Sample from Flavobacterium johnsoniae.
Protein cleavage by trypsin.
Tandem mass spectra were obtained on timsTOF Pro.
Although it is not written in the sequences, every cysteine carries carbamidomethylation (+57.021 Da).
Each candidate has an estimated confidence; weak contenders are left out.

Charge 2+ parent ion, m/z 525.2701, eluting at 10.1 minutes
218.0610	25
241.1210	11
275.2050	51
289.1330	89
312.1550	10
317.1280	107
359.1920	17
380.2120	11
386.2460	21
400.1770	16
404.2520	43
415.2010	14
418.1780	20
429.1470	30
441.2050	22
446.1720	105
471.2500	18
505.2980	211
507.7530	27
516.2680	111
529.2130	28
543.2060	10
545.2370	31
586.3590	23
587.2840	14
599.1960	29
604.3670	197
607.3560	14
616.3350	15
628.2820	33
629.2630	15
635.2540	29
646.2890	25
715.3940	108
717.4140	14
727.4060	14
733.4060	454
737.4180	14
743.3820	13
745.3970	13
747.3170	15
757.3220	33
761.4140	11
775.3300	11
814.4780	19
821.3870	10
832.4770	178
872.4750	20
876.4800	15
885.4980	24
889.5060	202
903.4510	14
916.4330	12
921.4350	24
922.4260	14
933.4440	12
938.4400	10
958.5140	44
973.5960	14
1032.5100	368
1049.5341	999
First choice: CGVEVTEKK
Confidence: very strong
Not ruled out: none close
Formula: C43H76N12O16S
Monoisotopic mass: 1048.5223 Da
Intensity explained: 76%
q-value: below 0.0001
Neutral mass: 1048.526 Da
Order taken from the database: none
Explained peaks: parent = 1049.5341, y6 = 733.4060, y4 = 505.2980, y8 = 889.5060, y5 = 604.3670, y7 = 832.4770, parent-H2O++ = 516.2680, y6-H2O = 715.3940, b3 = 317.1280, b4 = 446.1720, a3 = 289.1330, y2 = 275.2050, y3 = 404.2520, b7-H2O = 757.3220, b6-H2O = 628.2820, b5 = 545.2370, b2 = 218.0610, b6 = 646.2890, y5-H2O = 586.3590, y3-H2O = 386.2460, y8-NH3 = 872.4750, a4 = 418.1780, y7-H2O = 814.4780, internal TEK = 359.1920, b7 = 775.3300